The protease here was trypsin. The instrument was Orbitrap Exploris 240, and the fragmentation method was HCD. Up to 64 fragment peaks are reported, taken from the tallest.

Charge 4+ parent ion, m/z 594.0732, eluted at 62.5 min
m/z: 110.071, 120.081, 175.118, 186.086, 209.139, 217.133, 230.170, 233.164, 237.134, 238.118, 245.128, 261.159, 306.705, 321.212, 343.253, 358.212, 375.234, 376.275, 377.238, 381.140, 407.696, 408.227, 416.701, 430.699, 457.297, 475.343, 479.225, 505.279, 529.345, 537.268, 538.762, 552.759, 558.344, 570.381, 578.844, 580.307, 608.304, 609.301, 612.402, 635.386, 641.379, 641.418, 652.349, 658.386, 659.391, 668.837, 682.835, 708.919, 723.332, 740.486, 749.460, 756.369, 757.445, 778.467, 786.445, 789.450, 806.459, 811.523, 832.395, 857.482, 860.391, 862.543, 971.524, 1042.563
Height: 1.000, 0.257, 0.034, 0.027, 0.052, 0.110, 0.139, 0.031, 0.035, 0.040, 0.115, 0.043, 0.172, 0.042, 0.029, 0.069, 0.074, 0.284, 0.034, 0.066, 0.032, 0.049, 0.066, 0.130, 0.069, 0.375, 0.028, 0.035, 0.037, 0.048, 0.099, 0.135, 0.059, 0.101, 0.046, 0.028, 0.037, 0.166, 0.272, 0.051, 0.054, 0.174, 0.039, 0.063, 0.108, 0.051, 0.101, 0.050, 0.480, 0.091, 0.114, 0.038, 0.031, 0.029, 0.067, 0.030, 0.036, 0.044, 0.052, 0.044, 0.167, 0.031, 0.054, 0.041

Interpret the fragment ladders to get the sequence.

Taking the precursor at m/z 594.0732 with its charge of 4+, we get a neutral mass of 2372.264 Da.

y series | from C-terminus | start H2O + H+ (19.018):
y1 376.275: +357.257 = K(+229.16)
y2 475.343: +99.068 = V
y3 612.402: +137.059 = H
y4 749.460: +137.058 = H
y5 862.543: +113.083 = L/I
Between the last y ion and the whole peptide (MH+): 1510.73 = residues left unassigned

We read the b series from the N-terminus, starting from a proton (1.007):
b1 377.238: +376.231 = F with the terminal +229.16
b2 537.268: +160.030 = C(+57.02)
b3 608.304: +71.036 = A
b4 723.332: +115.028 = D
b5 860.391: +137.059 = H

The complement of y 862.543 lies 651.34 from b 860.391: residues left unassigned

From these steps alone: [+229.1629]-FC[+57.0215]ADH(651.34 Da)LHHVK[+229.1629]. L is written for L/I.

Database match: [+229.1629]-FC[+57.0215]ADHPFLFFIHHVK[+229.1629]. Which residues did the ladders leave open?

PFLFF weighs 651.342, for the gap of 651.34.
The whole peptide comes to 2372.266 Da, against 2372.264 measured.

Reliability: very strong
What each peak is:
110.071  Imm-H
120.081  Imm-F
209.139  internal HV-CO
217.133  internal PF-CO
230.170  cleaved tag
233.164  internal FL-CO
237.134  internal HV
245.128  internal PF
261.159  internal FL
306.705  y3++
358.212  internal PFL
375.234  y4++
376.275  y1+
377.238  b1+
408.227  internal FLF
430.699  b5++
475.343  y2+
479.225  b6++
505.279  internal PFLF
537.268  b2+
552.759  b7++
578.844  y7++
580.307  a3+
608.304  b3+
609.301  b8++
612.402  y3+
635.386  y8++
652.349  internal PFLFF
682.835  b9++
708.919  y9++
723.332  b4+
749.460  y4+
756.369  b10++
757.445  y10++
832.395  a5+
860.391  b5+
862.543  y5+